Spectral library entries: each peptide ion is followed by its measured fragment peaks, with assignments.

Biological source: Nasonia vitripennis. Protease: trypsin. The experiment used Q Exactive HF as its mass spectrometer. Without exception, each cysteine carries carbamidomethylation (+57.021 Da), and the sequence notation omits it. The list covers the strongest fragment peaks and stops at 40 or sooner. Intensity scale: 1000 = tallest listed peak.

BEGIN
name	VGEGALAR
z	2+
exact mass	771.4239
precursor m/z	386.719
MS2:
55.055[24]
70.066[23]
72.081[1000] (imm. V)
84.045[30] (imm. E-H2O)
84.081[35]
86.097[199] (imm. L/I)
102.055[119] (imm. E)
110.071[13]
129.102[155] (a2+)
131.118[14]
136.075[30]
147.113[26]
157.097[251] (b2+)
159.076[23] (internal GE-CO)
175.119[127] (y1+)
175.135[11]
180.122[10]
187.071[75] (internal GE)
229.131[13] (y2-NH3+)
232.140[13]
242.149[27] (internal GAL)
244.092[37] (internal GEG)
246.156[106] (y2+)
258.145[11] (a3+)
286.139[26] (b3+)
315.130[11] (internal GEGA)
321.170[10]
328.179[10] (y7-H2O++)
359.239[87] (y3+)
430.277[62] (y4+)
487.298[363] (y5+)
531.284[55]
616.342[127] (y6+)
655.354[12] (y7-H2O+)
660.344[11]
673.362[263] (y7+)
END
Posterior probability: 0.99

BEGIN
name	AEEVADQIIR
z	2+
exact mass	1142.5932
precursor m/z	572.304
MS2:
84.081[81]
86.097[902] (imm. L/I)
102.055[146] (imm. E)
129.102[184]
136.075[125]
147.112[225]
155.081[154]
173.092[796] (a2+)
175.118[325] (y1+)
183.112[213]
187.108[158]
200.139[106]
201.087[1000] (b2+)
201.122[397]
229.117[461]
258.144[80]
272.159[163]
288.203[131] (y2+)
330.128[505] (b3+)
369.175[91]
373.207[616]
387.187[85]
401.285[134] (y3+)
474.256[231]
527.282[107]
529.345[304] (y4+)
545.291[336]
644.366[771] (y5+)
661.325[84]
703.362[374]
715.408[976] (y6+)
751.892[133]
757.446[144]
814.472[708] (y7+)
871.459[91]
915.525[242]
916.513[97]
925.511[86] (y8-H2O+)
943.519[451] (y8+)
1030.534[145]
END
Posterior probability: 0.99

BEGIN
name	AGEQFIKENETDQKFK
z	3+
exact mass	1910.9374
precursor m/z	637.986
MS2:
133.042[335]
147.076[281]
147.113[571] (y1+)
187.070[415] (internal GE)
233.164[293]
240.097[254] (b3-H2O+)
258.107[669] (b3+)
275.134[286]
276.063[309]
276.164[179]
294.180[450] (y2+)
386.165[256] (b4+)
404.122[268]
417.242[228]
488.215[152]
488.281[738]
550.337[427] (y4+)
552.275[235]
587.351[1000]
630.303[272]
633.819[932] (y10++)
665.364[490] (y5+)
690.360[689] (y11++)
700.436[784]
755.381[237] (y12-NH3++)
763.897[872] (y12++)
764.886[190]
766.407[641] (y6+)
810.899[278]
816.411[407]
818.919[209] (y13-H2O++)
819.413[694] (y13-NH3++)
827.934[397] (y13++)
828.481[445]
892.437[290] (y14++)
920.959[411] (y15++)
943.514[893]
1009.489[382] (y8+)
1103.530[416]
1138.530[444] (y9+)
END
Posterior probability: 0.99

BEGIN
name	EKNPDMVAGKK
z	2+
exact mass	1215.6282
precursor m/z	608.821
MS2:
84.081[134] (imm. K-NH3)
110.071[128]
129.102[1000] (y1-H2O+)
130.086[41] (y1-NH3+)
147.113[148] (y1+)
173.128[94]
186.123[36] (internal GK)
201.124[75]
209.103[80]
216.097[140]
222.124[99]
239.150[73]
240.134[660] (b2-H2O+)
257.161[44] (internal AGK)
258.145[92] (b2+)
332.228[38] (y3+)
337.149[72]
354.177[100] (b3-H2O+)
372.186[271] (b3+)
381.224[41]
403.264[110] (y4+)
464.234[77]
473.242[73]
480.251[79] (y9++)
499.751[74]
501.285[37]
508.758[39]
544.296[99] (y10++)
549.783[38]
591.301[84]
599.817[553] (precursor-H2O++)
606.320[39]
633.373[106] (y6+)
707.364[87]
748.394[99] (y7+)
808.411[196]
845.453[813] (y8+)
873.467[303]
959.495[466] (y9+)
1016.514[63]
END
Posterior probability: 0.99

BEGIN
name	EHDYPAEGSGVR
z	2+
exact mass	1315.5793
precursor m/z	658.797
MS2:
110.072[199] (imm. H)
129.102[363]
130.086[44]
147.113[111]
171.112[32]
175.119[240] (y1+)
199.181[36]
221.103[104]
227.175[39]
249.098[274] (b2-H2O+)
253.166[35]
267.109[392] (b2+)
302.459[88]
306.159[244]
364.125[426] (b3-H2O+)
382.135[342] (b3+)
475.261[163] (y5+)
495.263[44]
499.197[175]
527.187[121] (b4-H2O+)
545.201[89] (b4+)
594.275[144] (y11++)
604.309[35] (y6+)
627.836[91]
641.273[39]
649.794[129] (precursor-H2O++)
650.311[50]
669.385[49]
675.338[83] (y7+)
698.407[35]
744.371[40]
772.395[1000] (y8+)
779.382[33]
795.396[42]
894.491[45]
922.458[41]
935.457[353] (y9+)
1012.532[120]
1048.512[35]
1050.485[466] (y10+)
END
Posterior probability: 0.99